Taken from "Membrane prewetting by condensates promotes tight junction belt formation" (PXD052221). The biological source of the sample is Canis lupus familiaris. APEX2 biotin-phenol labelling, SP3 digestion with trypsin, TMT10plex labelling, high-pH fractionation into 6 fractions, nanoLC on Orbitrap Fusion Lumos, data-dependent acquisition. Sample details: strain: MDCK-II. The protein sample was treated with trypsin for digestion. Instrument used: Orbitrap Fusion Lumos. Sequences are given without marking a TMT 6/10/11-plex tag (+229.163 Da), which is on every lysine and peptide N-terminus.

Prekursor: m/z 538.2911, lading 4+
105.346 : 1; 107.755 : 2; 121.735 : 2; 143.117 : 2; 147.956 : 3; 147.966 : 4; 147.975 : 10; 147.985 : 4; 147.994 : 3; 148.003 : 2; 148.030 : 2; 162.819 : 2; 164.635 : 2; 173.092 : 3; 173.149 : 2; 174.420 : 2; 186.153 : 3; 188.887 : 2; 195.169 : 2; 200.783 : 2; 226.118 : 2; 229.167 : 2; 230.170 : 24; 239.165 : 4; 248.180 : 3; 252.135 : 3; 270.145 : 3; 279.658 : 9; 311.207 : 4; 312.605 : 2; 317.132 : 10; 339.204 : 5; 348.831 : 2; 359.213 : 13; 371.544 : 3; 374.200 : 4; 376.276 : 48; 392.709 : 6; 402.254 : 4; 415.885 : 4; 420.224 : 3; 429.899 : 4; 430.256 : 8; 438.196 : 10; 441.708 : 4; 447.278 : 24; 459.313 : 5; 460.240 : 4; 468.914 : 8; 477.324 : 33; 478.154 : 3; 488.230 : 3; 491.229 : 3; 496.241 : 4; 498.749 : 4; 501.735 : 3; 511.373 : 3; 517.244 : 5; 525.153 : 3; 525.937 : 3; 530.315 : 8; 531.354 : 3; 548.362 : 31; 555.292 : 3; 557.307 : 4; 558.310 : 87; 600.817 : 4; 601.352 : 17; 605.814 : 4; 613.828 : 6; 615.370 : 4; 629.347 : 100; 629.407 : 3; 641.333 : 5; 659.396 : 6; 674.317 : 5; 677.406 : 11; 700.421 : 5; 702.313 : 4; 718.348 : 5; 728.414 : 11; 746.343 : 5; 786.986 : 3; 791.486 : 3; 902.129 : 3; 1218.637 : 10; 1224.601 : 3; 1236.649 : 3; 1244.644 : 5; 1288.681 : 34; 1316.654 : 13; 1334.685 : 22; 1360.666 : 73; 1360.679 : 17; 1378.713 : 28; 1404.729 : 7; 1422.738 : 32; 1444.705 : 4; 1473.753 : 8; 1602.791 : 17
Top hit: EAQAVPATLPDLEATK with a calcium ion in place of two protons (+37.947 Da) (unlocalised)
Confidence in the match: 0.90
Source protein: Plectin (PLEC, A0A8I3N0L9)
Location: 1193-1208
Taxon: Canis lupus
Neutral mass: 2149.135 Da
Annotated peaks: 173.092: int AT, 230.170: intact tag, 239.165: y2++, 252.135: int PAT-H2O, 270.145: int PAT, 339.204: y4++, 359.213: b1, 376.276: y1, 402.254: a2, 459.313: y2-H2O, 477.324: y2, 530.315: a3, 548.362: y3, 558.310: b3, 601.352: a4, 629.347: b4, 659.396: y4-H2O, 677.406: y4, 700.421: a5, 728.414: b5, 1360.666: b11, 1404.729: y11-H2O, 1422.738: y11, 1473.753: b12, 1602.791: b13